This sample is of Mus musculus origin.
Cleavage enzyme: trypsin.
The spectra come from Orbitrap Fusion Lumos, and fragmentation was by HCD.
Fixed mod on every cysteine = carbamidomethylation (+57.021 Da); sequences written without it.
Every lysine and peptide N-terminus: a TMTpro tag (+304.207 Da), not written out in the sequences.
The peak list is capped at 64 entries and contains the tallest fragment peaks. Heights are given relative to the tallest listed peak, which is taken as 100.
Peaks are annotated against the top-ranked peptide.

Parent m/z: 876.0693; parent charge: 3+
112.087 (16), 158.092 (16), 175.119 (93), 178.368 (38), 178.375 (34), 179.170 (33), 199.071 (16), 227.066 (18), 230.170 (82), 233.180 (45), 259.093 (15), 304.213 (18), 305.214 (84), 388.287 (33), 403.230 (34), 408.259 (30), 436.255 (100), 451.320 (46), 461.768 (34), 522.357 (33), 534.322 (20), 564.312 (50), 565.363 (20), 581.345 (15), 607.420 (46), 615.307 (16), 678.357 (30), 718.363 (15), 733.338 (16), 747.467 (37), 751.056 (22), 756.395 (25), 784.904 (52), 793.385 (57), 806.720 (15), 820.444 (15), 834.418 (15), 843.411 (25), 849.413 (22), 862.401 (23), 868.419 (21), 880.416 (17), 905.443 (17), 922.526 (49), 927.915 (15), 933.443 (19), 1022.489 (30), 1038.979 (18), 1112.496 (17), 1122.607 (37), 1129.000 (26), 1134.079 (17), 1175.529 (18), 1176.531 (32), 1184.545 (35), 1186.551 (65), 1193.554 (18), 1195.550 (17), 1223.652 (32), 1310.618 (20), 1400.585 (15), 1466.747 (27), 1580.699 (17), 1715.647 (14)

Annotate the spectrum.
175.119 y1; 607.420 y2; 304.213 y2++; 922.526 y5; 461.768 y5++; 1122.607 y7; 1223.652 y8; 1466.747 y10; 436.255 b1; 564.312 b2; 678.357 b3; 793.385 b4; 158.092 y1-NH3; 868.419 y13-H3PO4++; 862.401 b5-H3PO4; 933.443 b6-H3PO4; 1176.531 b8-H3PO4; 408.259 a1; 843.411 prec-H3PO4+++; 112.087 imm(R-NH3); 305.214 intact tag

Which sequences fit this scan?
1. MQNDS[Phospho]AENETAEGEEKR - 98%

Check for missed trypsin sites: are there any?
1 skipped, after K16.

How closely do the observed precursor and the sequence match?
m/z (calc) = 876.0698; error = -0.5 ppm.